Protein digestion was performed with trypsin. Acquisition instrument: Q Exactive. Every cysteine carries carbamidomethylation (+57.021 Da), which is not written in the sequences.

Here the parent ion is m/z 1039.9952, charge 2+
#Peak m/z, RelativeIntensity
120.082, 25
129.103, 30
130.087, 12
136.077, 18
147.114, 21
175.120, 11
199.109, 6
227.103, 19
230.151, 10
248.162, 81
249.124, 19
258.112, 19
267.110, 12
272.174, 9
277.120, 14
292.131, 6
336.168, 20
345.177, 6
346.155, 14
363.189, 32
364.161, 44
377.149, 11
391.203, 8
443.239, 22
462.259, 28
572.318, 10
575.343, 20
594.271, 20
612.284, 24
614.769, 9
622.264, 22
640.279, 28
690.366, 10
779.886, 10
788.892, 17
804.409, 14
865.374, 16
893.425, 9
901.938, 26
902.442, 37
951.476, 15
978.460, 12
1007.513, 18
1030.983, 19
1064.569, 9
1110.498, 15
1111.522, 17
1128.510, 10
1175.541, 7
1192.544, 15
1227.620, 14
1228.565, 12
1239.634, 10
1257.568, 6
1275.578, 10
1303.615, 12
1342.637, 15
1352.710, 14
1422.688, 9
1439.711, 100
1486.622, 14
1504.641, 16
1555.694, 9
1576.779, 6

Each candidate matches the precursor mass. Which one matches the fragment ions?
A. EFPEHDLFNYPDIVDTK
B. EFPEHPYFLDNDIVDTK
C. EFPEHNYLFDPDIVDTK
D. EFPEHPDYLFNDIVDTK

Answer: D, EFPEHPDYLFNDIVDTK. Ion matches (b and y): 13 for A, 16 for B, 14 for C and 19 for D.

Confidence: 0.99
Fragment annotation: 120.082 immonium F; 129.103 y1-H2O; 130.087 y1-NH3; 136.077 immonium Y; 147.114 y1; 199.109 int PE-CO; 227.103 int PE; 230.151 y2-H2O; 248.162 y2; 249.124 a2; 267.110 int EH; 277.120 b2; 345.177 y3-H2O; 346.155 int PEH-H2O; 363.189 y3; 364.161 int PEH; 377.149 int FND; 462.259 y4; 575.343 y5; 612.284 a5; 622.264 b5-H2O; 640.279 b5; 690.366 y6; 779.886 y13-H2O++; 788.892 y13++; 804.409 y7; 893.425 y15-NH3++; 901.938 y15++; 902.442 y15++ 13C; 951.476 y8; 1030.983 parent-H2O++; 1064.569 y9; 1110.498 b9-H2O; 1128.510 b9; 1227.620 y10; 1257.568 b10-H2O; 1275.578 b10; 1422.688 y12-NH3; 1439.711 y12; 1486.622 b12-H2O; 1504.641 b12; 1576.779 y13